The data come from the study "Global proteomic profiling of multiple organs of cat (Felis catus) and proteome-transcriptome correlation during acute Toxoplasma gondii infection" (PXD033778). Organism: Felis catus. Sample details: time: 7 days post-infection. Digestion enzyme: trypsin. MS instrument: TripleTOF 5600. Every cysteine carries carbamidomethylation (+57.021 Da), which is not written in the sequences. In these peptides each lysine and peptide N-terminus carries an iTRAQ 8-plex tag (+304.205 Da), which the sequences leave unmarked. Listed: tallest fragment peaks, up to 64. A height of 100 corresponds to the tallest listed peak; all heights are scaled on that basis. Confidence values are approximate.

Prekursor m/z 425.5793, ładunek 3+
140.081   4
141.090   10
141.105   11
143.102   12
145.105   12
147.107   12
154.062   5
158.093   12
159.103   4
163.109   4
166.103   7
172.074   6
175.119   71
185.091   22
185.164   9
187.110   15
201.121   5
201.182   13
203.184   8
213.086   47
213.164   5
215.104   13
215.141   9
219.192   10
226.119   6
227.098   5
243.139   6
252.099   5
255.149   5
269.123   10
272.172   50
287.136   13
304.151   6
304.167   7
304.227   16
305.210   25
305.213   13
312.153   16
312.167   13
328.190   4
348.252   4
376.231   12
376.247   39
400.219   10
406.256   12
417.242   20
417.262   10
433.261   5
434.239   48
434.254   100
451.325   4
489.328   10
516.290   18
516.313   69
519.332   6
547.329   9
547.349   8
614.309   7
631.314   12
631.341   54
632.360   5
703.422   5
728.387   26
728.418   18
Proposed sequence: ELPDVLER (almost certain)
Elemental formula: C49[13C]7H95N14[15N]O18; Monoisotopic mass: 1273.7185 Da; Error: -1.9 ppm; Matched intensity: 42%; Cleavages seen: 7 of 7; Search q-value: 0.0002; Protein match: Prolyl endopeptidase (PREP, A0ABI7VX42); Location: 184-191; Protein's organism: Felis catus; Stretches of unproven order: none
Explained peaks:
- 175.12: y1+
- 304.17: y2+
- 417.24: y3+
- 516.31: y4+
- 631.34: y5+
- 728.39: y6+
- 434.25: b1+
- 547.35: b2+
- 158.09: y1-NH3+
- 287.14: y2-NH3+
- 400.22: y3-NH3+
- 614.31: y5-NH3+
- 406.26: a1+
- 312.15: internal PDV
- 305.21: tag ion